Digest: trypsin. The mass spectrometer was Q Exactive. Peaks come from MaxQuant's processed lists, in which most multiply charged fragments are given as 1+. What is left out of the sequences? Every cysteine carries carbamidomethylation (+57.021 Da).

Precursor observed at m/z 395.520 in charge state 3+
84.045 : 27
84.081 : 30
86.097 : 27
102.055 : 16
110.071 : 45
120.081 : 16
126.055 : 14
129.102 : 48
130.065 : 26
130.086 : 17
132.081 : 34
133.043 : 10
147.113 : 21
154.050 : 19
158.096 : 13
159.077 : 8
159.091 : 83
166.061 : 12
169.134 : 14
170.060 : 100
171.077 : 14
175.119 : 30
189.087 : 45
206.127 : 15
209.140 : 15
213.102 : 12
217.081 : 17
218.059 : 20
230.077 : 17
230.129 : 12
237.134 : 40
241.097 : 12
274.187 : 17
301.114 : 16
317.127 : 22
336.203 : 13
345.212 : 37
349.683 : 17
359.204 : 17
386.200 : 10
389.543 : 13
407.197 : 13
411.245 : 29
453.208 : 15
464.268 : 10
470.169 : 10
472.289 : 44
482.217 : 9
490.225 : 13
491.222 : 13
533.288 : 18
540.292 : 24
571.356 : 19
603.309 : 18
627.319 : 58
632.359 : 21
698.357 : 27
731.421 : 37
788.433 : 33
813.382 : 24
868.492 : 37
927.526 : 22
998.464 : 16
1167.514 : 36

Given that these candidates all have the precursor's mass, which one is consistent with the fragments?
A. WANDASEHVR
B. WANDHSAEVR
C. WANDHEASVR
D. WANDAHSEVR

A, namely WANDASEHVR. The number of matched b and y ions is 11 for A, 7 for B, 7 for C and 8 for D.

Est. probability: 0.99
Assigned peaks: 175.119 y1, 274.187 y2, 411.245 y3, 206.127 y3++, 540.292 y4, 627.319 y5, 698.357 y6, 349.683 y6++, 813.382 y7, 407.197 y7++, 998.464 y9, 491.222 y9-NH3++, 470.169 b4-NH3, 230.129 a2, 301.114 int(AND), 453.208 int(SEHV), 84.045 E-H2O immonium, 102.055 E immonium, 110.071 H immonium, 159.091 W immonium